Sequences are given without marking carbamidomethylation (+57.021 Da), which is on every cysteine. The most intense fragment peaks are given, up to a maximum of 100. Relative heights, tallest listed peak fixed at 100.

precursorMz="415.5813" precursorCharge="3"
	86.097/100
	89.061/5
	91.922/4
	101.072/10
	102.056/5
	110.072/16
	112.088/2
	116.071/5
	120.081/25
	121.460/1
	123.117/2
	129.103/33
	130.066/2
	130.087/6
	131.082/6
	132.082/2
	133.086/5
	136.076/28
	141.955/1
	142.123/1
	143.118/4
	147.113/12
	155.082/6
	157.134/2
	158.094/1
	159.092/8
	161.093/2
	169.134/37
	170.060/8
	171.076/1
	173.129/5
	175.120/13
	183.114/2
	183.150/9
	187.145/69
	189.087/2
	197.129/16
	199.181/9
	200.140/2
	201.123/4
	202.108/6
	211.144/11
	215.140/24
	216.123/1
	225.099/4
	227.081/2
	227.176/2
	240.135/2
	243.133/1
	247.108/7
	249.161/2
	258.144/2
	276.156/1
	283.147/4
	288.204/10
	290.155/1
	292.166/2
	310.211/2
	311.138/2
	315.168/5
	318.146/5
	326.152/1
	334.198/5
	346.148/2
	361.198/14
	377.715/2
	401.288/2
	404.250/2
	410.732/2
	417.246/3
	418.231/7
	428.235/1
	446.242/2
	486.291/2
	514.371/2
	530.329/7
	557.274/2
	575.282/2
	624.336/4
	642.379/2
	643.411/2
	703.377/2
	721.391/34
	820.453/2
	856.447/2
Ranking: {"TLLPVPGYKEK": "99%"}
Calculated mass: 1243.7176 Da | Intensity explained: 60% | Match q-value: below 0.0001 | Precursor neutral mass: 1243.722 Da
What each peak is:
86.097 L/I immonium
187.145 a2
721.391 y6
129.103 y1-H2O
136.076 Y immonium
215.140 b2
197.129 b2-H2O
361.198 y6²⁺
147.113 y1
211.144 LP internal
199.181 LL-CO internal
183.150 LP-CO internal
130.087 y1-NH3
155.082 PG internal
318.146 PGY internal
102.056 E immonium
624.336 y5
446.242 PGYK internal
575.282 PGYKE internal
292.166 YK internal
820.453 y7
703.377 y6-H2O
258.144 y2-H2O
227.176 LL internal
310.211 b3-H2O
410.732 y7²⁺
404.250 y3
276.156 y2

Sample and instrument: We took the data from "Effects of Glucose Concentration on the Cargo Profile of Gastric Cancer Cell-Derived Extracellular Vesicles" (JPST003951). Sample from Mus musculus. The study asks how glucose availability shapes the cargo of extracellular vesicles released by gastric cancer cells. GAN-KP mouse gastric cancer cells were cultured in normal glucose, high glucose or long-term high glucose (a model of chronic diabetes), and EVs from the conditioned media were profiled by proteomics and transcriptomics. The enzyme used for digestion was trypsin. Recorded on Q Exactive.